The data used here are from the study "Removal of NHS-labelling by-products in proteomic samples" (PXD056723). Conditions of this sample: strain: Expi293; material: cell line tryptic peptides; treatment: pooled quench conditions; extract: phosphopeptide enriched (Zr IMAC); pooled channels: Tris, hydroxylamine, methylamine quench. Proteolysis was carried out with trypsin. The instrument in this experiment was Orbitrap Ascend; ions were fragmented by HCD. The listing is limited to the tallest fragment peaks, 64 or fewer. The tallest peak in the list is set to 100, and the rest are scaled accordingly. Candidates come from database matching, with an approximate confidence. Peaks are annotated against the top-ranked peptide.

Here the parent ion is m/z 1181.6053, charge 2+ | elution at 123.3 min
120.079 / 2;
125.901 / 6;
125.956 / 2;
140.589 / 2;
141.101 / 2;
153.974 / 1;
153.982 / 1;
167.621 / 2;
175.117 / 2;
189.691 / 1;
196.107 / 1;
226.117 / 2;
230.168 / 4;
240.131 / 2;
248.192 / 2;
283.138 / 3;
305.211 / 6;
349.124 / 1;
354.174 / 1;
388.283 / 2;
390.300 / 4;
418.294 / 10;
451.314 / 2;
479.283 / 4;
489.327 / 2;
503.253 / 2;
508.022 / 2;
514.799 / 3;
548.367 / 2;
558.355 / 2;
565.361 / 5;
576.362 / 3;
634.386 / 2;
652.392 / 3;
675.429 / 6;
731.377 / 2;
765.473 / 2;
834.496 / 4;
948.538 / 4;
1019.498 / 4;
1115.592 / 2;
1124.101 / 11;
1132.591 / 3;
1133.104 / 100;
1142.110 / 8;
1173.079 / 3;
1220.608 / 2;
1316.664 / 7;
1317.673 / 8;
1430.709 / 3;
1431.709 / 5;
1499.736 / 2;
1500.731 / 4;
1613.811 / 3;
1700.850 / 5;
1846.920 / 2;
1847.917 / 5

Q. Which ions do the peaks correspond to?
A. 175.117 [y1], 503.253 [y5], 1019.498 [y10], 1132.591 [y11], 1316.664 [y13], 418.294 [b1], 565.361 [b2], 652.392 [b3], 765.473 [b4], 1430.709 [b10], 1499.736 [y15-H3PO4], 1846.920 [y18-H3PO4], 634.386 [b3-H2O], 834.496 [b5-H3PO4], 948.538 [b6-H3PO4], 390.300 [a1], 1173.079 [precursor-NH3++], 120.079 [immonium F], 305.211 [cleaved tag], 1317.673 [y13 isotope]

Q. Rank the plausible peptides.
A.
1. [TMTpro]-LFSLS[Phospho]NPSLSTTNLSGPSR (0.90)

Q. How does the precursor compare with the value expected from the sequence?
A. By calculation the m/z is 1181.6024, which means an error of +2.5 ppm.

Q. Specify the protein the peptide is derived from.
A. CREB-regulated transcription coactivator 3 (CRTC3, Q6UUV7, Homo sapiens), residues 366 to 384.